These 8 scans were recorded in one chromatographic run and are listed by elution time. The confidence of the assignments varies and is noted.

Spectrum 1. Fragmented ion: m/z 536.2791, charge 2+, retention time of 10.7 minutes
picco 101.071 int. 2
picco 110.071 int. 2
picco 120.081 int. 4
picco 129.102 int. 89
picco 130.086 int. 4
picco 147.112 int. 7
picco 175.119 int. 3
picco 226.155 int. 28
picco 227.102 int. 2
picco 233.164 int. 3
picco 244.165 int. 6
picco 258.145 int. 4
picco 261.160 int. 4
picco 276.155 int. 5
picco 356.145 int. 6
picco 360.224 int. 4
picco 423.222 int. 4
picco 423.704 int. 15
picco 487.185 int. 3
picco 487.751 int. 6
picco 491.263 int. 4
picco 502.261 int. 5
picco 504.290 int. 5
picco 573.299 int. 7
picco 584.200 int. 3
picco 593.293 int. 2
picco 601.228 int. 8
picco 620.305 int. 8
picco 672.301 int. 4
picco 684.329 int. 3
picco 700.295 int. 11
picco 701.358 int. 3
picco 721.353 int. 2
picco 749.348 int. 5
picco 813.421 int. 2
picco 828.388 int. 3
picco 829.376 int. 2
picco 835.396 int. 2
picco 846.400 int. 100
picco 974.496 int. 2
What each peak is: 147.112: y1 +K, 360.224: y3 +NV, 491.263: y4 +M, 620.305: y5 +E, 749.348: y6 +E, 846.400: y7 +P, 423.704: y7^2+, 974.496: y8 +K, 487.751: y8^2+, 226.155: b2 +PK, 129.102: y1-H2O, 130.086: y1-NH3, 828.388: y7-H2O, 829.376: y7-NH3, 227.102: internal PE, 356.145: internal PEE, 487.185: internal PEEM, 601.228: internal PEEMN, 700.295: internal PEEMNV
Possible identities:
#1 PKPEEMNVK (secure)
Share of listed intensity explained: 80% | Bonds covered: 7 of 8 | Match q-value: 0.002 | Species: Homo sapiens

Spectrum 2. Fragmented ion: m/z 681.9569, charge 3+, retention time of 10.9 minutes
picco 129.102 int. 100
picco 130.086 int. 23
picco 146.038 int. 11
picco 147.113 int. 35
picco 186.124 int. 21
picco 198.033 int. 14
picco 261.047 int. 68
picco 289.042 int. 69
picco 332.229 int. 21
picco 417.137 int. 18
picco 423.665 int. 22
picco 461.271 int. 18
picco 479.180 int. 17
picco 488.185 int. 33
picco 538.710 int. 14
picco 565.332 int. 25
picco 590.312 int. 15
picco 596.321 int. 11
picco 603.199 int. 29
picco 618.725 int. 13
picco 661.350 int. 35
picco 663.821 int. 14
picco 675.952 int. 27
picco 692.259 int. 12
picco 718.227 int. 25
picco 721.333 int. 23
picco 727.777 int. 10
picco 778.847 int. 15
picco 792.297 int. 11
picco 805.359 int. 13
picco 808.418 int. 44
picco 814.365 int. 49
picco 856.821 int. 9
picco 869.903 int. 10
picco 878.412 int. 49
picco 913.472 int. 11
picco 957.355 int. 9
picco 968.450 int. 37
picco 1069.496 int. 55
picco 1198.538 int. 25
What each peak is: 147.113: y1 +K, 332.229: y3 +GK, 461.271: y4 +E, 590.312: y5 +E, 1069.496: y9, 488.185: b9^2+, 727.777: b13^2+, 792.297: b14^2+ +E, 856.821: b15^2+ +E, 129.102: y1-H2O, 130.086: y1-NH3, 957.355: b9-H2O, 479.180: b9-H2O^2+, 675.952: precursor-H2O^3+
Possible identities:
#1 QN(deam)GSNDSDRYSDNEEGKK (uncertain)
#2 QNGSNDSDRYSDN(deam)EEGKK (outside chance)

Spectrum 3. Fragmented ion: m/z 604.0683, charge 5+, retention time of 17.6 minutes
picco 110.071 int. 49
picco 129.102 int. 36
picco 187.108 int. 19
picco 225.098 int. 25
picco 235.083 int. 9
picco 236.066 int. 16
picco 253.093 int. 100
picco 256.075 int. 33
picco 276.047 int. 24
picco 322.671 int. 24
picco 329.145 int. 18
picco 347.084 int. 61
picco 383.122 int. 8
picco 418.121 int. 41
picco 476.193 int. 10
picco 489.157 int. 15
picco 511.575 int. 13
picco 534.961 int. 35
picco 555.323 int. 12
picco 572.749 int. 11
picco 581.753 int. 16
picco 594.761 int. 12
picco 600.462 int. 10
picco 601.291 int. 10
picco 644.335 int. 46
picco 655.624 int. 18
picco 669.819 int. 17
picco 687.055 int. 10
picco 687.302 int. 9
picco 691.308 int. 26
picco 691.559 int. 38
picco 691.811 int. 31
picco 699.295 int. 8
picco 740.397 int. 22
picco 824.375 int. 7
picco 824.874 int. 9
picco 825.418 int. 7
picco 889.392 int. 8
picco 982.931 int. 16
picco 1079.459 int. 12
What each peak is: 644.335: y5, 322.671: y5^2+, 601.291: y9^2+, 669.819: y10^2+ +H, 511.575: y12^3+ +GH, 824.375: y13^2+ +N(deam), 982.931: y16^2+ +STE, 655.624: y16^3+, 253.093: b2 +DH, 476.193: b8^2+, 129.102: y1-H2O, 235.083: b2-H2O, 225.098: a2, 699.295: internal PDENKD, 110.071: immonium H, 824.874: y13^2+ isotope
Possible identities:
#1 DHPDENKDVSTEN(deam)GHHFWSHPDREK at M+2 (probable)
Share of listed intensity explained: 45% | Bonds covered: 8 of 24 | Species: Homo sapiens

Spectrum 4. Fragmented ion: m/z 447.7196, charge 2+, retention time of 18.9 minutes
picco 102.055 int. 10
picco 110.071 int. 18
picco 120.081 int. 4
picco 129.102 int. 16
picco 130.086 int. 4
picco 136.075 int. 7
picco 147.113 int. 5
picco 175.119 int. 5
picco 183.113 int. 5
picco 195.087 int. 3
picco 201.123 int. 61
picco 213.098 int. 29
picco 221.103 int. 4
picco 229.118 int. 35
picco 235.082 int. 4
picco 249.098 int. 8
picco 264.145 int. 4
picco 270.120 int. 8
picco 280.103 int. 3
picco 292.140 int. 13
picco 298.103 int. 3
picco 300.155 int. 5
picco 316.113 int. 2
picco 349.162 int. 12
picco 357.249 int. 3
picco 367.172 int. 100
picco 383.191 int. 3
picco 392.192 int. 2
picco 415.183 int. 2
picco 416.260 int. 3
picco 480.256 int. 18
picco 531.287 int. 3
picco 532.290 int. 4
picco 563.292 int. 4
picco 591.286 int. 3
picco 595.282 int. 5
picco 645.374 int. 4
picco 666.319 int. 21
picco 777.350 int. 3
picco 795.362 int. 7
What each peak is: 213.098: y2 +HG, 270.120: y3 +G, 367.172: y4 +P, 480.256: y5 +I, 595.282: y6 +D, 666.319: y7 +A, 795.362: y8 +E, 229.118: b2 +VE, 300.155: b3 +A, 415.183: b4 +D, 195.087: y2-H2O, 349.162: y4-H2O, 777.350: y8-H2O, 201.123: a2, 292.140: internal PGH, 298.103: internal EAD-H2O, 316.113: internal EAD, 383.191: internal DIPG, 102.055: immonium E, 110.071: immonium H
Possible identities:
#1 VEADIPGHG (secure)
Share of listed intensity explained: 80% | Bonds covered: 7 of 8 | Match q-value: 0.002 | Species: Homo sapiens

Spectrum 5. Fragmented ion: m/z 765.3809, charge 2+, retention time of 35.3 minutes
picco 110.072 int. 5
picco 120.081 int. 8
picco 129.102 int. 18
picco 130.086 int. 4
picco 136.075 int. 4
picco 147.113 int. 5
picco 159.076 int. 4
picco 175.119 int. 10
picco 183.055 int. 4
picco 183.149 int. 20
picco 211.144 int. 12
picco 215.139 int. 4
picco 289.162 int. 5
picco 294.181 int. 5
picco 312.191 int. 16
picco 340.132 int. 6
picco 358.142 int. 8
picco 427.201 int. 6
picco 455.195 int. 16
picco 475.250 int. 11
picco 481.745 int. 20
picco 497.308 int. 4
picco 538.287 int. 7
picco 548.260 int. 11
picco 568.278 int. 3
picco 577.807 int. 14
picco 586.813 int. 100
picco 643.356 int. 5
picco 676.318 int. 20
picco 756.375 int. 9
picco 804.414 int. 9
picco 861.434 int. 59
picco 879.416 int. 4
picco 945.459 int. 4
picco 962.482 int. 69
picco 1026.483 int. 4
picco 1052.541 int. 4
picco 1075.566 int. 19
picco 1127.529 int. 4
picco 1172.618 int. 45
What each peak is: 175.119: y1 +R, 289.162: y2 +N, 548.260: y4 +C(cam)V, 676.318: y5 +Q, 804.414: y6 +K, 861.434: y7 +G, 962.482: y8 +T, 481.745: y8^2+, 1075.566: y9 +L, 538.287: y9^2+, 1172.618: y10 +P, 586.813: y10^2+, 643.356: y11^2+ +L, 358.142: b3 +C(pyrocam)TL, 455.195: b4 +P, 568.278: b5 +L, 945.459: y8-NH3, 577.807: y10-H2O^2+, 340.132: b3-H2O, 427.201: a4, 756.375: precursor-H2O^2+, 159.076: internal TG, 183.149: internal LP-CO, 211.144: internal LP, 215.139: internal TL, 294.181: internal TLP-H2O, 312.191: internal TLP, 497.308: internal PLTGK
Possible identities:
#1 C(pyrocam)TLPLTGKQC(cam)VNR (favoured)

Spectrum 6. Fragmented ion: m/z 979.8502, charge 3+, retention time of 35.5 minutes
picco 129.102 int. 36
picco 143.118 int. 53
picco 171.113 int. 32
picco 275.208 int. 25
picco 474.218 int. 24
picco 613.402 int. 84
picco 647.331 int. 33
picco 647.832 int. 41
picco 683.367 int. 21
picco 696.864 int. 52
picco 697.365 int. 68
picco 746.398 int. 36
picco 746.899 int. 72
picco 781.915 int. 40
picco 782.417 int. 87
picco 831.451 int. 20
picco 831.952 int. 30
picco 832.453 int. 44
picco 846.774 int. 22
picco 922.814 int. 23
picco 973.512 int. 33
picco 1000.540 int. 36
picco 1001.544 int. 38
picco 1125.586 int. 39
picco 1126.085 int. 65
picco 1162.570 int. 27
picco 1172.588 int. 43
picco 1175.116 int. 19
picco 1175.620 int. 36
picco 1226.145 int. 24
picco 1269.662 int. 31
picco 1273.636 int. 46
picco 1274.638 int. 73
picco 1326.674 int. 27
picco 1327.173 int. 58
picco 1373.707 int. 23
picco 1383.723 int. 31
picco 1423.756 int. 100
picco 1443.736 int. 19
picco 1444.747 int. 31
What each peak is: 275.208: y2 +KK, 613.402: y6, 1000.540: y10, 1172.588: y12 +GD, 1273.636: y13 +T, 1443.736: y15 +AV, 171.113: b2 +GI, 647.331: b12^2+, 696.864: b13^2+ +V, 746.398: b14^2+ +V, 781.915: b15^2+ +A, 831.451: b16^2+ +V, 129.102: y1-H2O, 1373.707: y27-H2O^2+, 143.118: a2, 647.832: b12^2+ isotope, 697.365: b13^2+ isotope, 746.899: b14^2+ isotope, 782.417: b15^2+ isotope, 831.952: b16^2+ isotope, 832.453: b16^2+ 2nd isotope, 1001.544: y10 isotope, 1274.638: y13 isotope, 1444.747: y15 isotope
Possible identities:
#1 GIIDSTVGEHRQVVAVTGDGTNDGPALKK at M+3 (probable)
Share of listed intensity explained: 65% | Bonds covered: 10 of 28 | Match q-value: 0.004 | Species: Homo sapiens

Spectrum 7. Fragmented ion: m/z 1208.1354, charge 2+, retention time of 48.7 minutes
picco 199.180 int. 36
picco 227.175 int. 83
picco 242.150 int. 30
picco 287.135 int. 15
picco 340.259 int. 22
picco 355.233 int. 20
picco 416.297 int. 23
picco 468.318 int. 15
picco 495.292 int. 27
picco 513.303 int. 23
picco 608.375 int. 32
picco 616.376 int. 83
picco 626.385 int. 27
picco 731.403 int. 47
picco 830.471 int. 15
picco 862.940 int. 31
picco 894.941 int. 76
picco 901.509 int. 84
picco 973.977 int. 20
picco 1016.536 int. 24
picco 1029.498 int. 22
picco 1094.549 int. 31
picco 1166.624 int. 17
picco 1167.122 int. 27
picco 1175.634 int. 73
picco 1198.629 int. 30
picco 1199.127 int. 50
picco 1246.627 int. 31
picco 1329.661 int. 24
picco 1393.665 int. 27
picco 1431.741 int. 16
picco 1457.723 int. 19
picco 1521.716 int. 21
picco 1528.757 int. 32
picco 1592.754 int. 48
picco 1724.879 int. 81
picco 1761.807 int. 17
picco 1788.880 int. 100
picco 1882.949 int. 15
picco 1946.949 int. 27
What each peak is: 416.297: y3 +RLK, 616.376: y5 +AE, 731.403: y6 +D, 830.471: y7 +V, 901.509: y8 +A, 1016.536: y9 +D, 1246.627: y11 +TE, 1393.665: y12 +M(ox), 1521.716: y13 +Q, 1592.754: y14 +A, 1788.880: y16 +PV, 894.941: y16^2+, 1946.949: y18 +GT, 973.977: y18^2+, 1094.549: y20^2+ +LQ, 227.175: b2 +IL, 340.259: b3 +L, 468.318: b4 +Q, 626.385: b6 +GT, 1329.661: y12-CH4SO, 1457.723: y13-CH4SO, 1528.757: y14-CH4SO, 1724.879: y16-CH4SO, 862.940: y16-CH4SO^2+, 1882.949: y18-CH4SO, 1029.498: y19-NH3^2+, 608.375: b6-H2O, 199.180: a2, 1175.634: precursor-CH4SO^2+, 1198.629: precursor-H2O^2+, 1199.127: precursor-NH3^2+, 242.150: internal LQ, 287.135: internal QGT, 355.233: internal LLQ
Possible identities:
#1 ILLQGTPVAQM(ox)TEDAVDAERLK at M+1 (secure)
Share of listed intensity explained: 91% | Bonds covered: 14 of 21 | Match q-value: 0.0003 | Species: Homo sapiens

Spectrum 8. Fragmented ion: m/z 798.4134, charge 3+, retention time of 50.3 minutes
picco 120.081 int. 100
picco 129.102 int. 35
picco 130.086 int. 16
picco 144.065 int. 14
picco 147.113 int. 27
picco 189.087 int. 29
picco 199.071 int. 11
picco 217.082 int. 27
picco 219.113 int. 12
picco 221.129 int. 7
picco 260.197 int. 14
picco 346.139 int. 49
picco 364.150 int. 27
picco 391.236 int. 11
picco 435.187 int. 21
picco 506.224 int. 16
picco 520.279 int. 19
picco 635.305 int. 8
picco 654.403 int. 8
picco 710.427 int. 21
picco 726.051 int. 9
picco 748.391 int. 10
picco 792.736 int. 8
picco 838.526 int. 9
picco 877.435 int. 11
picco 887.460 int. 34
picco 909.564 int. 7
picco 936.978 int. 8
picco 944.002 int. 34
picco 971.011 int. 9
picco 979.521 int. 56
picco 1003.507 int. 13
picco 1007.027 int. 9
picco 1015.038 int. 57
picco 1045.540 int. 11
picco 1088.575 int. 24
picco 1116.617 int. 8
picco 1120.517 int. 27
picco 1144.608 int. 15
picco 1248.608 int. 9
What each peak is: 147.113: y1 +K, 260.197: y2 +I, 391.236: y3 +M, 520.279: y4 +E, 635.305: y5 +D, 748.391: y6 +I, 877.435: y7 +E, 1120.517: y9 +NE, 1248.608: y10 +K, 887.460: y15^2+, 944.002: y16^2+ +L, 979.521: y17^2+ +A, 1015.038: y18^2+ +A, 1088.575: y19^2+ +F, 726.051: y19^3+, 217.082: b2 +DT, 364.150: b3 +F, 435.187: b4 +A, 506.224: b5 +A, 1045.540: b10, 1144.608: b11 +V, 936.978: b17^2+, 129.102: y1-H2O, 130.086: y1-NH3, 971.011: y17-NH3^2+, 199.071: b2-H2O, 346.139: b3-H2O, 189.087: a2, 1116.617: a11, 219.113: internal FA, 120.081: immonium F
Possible identities:
#1 DTFAALGRVNVKNEEIDEMIK at M+1 (secure)
Share of listed intensity explained: 89% | Bonds covered: 15 of 20 | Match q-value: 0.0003 | Species: Homo sapiens

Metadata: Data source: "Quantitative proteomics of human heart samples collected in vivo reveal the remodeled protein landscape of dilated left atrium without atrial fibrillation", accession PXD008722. Organism(s): Homo sapiens. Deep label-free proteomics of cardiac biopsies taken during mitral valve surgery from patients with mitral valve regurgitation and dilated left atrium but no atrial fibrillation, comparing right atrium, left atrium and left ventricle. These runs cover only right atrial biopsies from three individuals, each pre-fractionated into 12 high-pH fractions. Conditions of this sample: material: right atrium biopsy; clinical group: mitral valve regurgitation; fraction: 2. The proteins underwent trypsin digestion. The instrument was Q Exactive, and the fragmentation method was HCD.